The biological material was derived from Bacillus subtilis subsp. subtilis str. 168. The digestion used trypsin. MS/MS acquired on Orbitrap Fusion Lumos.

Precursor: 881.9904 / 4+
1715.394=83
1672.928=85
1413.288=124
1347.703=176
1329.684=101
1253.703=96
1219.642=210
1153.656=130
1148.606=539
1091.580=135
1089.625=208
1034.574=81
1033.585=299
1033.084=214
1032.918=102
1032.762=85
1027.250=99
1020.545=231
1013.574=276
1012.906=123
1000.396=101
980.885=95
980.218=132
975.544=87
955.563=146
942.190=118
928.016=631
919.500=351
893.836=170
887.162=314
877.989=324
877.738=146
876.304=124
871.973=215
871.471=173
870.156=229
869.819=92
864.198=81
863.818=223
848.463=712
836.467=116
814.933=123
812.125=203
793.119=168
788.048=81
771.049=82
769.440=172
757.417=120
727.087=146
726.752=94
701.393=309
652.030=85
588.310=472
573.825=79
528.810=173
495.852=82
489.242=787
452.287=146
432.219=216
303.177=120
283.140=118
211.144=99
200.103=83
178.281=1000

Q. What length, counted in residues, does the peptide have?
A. Peptide length = 33 residues.

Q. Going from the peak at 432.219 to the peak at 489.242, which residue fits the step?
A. That is a gap of 57.023, so it matches glycine (G) (residue mass 57.021).

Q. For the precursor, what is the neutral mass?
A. 3523.932 Da, the result of (m/z minus 1.00728) times 4.

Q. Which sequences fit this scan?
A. M[Oxidation]KKPELLVTPTSTADILPLIQAGATAFLVGEQR
Reliability: 0.99
Other candidates: none in contention

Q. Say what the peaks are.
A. 489.242 is y4+ | 848.463 is y7+ | 928.016 is b17++ | 1148.606 is y11+ | 588.310 is y5+ | 919.500 is y8+ | 877.989 is parent-NH3++++ isotope | 701.393 is y6+ | 1033.585 is b19++ isotope | 1020.545 is y9+ | 432.219 is y3+ | 871.973 is b16++ isotope | 1033.084 is b19++ | 1219.642 is y12+ | 1089.625 is b20++ | 812.125 is b23+++ | 1347.703 is y13+ | 871.471 is b16++ | 528.810 is b9++ | 769.440 is b21+++ | 793.119 is b22+++ | 727.087 is b20+++ isotope | 877.738 is parent-NH3++++ | 955.563 is b8+ | 452.287 is int. PLIQ | 1091.580 is y10+ | 1153.656 is b10+ | 814.933 is b15++ | 1012.906 is b29+++ | 757.417 is b14++ | 303.177 is y2+ | 942.190 is b27+++ | 1329.684 is y13-H2O+ | 211.144 is int. LP | 726.752 is b20+++ | 200.103 is int. QA